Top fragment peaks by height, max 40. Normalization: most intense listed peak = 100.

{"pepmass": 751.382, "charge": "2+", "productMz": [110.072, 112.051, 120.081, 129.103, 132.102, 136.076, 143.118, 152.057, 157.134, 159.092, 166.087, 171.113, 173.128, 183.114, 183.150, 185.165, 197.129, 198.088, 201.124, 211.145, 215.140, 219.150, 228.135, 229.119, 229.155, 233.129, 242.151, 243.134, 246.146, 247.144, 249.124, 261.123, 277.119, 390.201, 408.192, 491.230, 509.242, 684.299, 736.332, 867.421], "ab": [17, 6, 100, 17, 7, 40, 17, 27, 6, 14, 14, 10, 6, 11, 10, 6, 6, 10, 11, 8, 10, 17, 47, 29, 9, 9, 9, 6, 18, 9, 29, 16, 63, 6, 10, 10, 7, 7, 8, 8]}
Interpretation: FEIPYFTTSGIQV
Match probability: 0.65
Precursor neutral mass: 1500.749 Da
Labelled peaks: immonium F (120.081), immonium Y (136.076), int(GI-CO) (143.118), int(GI) (171.113), int(IP-CO) (183.150), int(IP) (211.145), int(EI-CO) (215.140), y2-H2O (228.135), y2-NH3 (229.119), int(PY-CO) (233.129), int(IQ) (242.151), int(EI) (243.134), y2 (246.146), a2 (249.124), int(PY) (261.123), b2 (277.119), b3 (390.201), int(PYF) (408.192), int(PYFT) (509.242)

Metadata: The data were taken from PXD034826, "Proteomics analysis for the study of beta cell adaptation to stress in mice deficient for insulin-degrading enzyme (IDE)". Taxon: Mus musculus. Sample conditions: strain: NOD; material: pancreatic islets. The digesting enzyme was trypsin. Instrument = timsTOF. Fragments with a clear isotope pattern were recalculated as singly charged ions.